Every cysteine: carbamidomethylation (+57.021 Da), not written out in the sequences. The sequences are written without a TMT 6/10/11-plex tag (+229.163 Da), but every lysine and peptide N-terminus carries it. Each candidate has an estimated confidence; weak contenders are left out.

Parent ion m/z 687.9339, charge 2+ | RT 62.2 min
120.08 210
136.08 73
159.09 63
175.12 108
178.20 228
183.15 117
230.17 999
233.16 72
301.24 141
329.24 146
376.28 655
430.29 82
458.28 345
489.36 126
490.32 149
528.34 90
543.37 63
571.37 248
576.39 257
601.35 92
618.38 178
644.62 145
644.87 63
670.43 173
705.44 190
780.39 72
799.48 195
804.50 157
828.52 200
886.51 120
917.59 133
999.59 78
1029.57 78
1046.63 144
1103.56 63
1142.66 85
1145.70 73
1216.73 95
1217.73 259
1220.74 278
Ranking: {"VELVESLK": "99%"}
PTMs: only the fixed ones
Chemical formula: C57[13C]8H113N11[15N]2O18
Precursor mass error: -0.2 ppm
Matched intensity: 60%
Cleavages seen: 7 of 7
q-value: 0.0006
Protein's organism: Mus musculus
Measured neutral mass: 1373.853 Da
Residues whose order the peaks leave open: none
Fragment assignments:
- y1, 376.28
- y2, 489.36
- y3, 576.39
- y4, 705.44
- y5, 804.50
- y6, 917.59
- y7, 1046.63
- b1, 329.24
- b2, 458.28
- b3, 571.37
- b4, 670.43
- b5, 799.48
- b6, 886.51
- b7, 999.59
- a1, 301.24
- a2, 430.29
- a3, 543.37
- cleaved tag, 230.17

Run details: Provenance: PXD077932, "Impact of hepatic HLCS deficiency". This sample is of Mus musculus origin. Conditions of this sample: run type: fraction series; material: liver; genotype: Hlcs floxed; time: 24 h fasted; tmt mix: eGFP-injected control and iCre-injected Hlcs liver knockout; fraction: 8. Cleaved with trypsin. Spectra were acquired by HCD fragmentation; the instrument was Orbitrap Fusion Lumos.